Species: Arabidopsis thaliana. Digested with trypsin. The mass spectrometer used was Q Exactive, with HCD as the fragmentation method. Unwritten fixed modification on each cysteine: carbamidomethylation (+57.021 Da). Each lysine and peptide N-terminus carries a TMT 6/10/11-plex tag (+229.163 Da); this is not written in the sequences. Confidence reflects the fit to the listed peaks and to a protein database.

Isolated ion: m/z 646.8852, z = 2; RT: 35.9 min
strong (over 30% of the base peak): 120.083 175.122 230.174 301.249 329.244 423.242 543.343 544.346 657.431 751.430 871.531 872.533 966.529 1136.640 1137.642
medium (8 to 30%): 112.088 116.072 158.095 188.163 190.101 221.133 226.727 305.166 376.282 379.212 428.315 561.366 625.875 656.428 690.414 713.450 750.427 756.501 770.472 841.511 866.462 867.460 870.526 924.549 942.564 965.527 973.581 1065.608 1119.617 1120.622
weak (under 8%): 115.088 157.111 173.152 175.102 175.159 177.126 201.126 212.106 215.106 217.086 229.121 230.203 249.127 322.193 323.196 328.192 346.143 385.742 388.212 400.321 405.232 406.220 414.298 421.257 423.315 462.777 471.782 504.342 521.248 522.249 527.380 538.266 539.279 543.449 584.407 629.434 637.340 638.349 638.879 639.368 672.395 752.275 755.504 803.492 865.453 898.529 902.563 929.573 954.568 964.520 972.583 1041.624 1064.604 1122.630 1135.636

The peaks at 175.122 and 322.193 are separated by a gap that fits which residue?
The gap equals 147.071 and corresponds to phenylalanine (F), which has a residue mass of 147.068.

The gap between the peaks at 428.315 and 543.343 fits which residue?
They sit 115.028 apart, and that matches aspartate (D) (residue mass 115.027).

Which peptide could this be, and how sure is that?
1. VVDIVDTFR | 99%

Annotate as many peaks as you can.
175.122: y1 | 322.193: y2 | 423.242: y3 | 538.266: y4 | 637.340: y5 | 750.427: y6 | 865.453: y7 | 964.520: y8 | 329.244: b1 | 428.315: b2 | 543.343: b3 | 656.428: b4 | 755.504: b5 | 870.526: b6 | 157.111: y1-H2O | 158.095: y1-NH3 | 305.166: y2-NH3 | 405.232: y3-H2O | 406.220: y3-NH3 | 521.248: y4-NH3 | 301.249: a1 | 400.321: a2 | 328.192: internal-VDI | 112.088: immonium R-NH3 | 120.083: immonium F | 230.174: intact tag

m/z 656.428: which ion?
The m/z 656.428 peak is b4, meaning the first 4 residues (VVDI), charge 1+.

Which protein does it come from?
Translationally-controlled tumor protein 1 (TCTP1, P31265), residues 67 to 75; number of other genes with the same peptide: 1.

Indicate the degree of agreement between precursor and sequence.
m/z calculated: 646.8742. Resulting error: +17.0 ppm.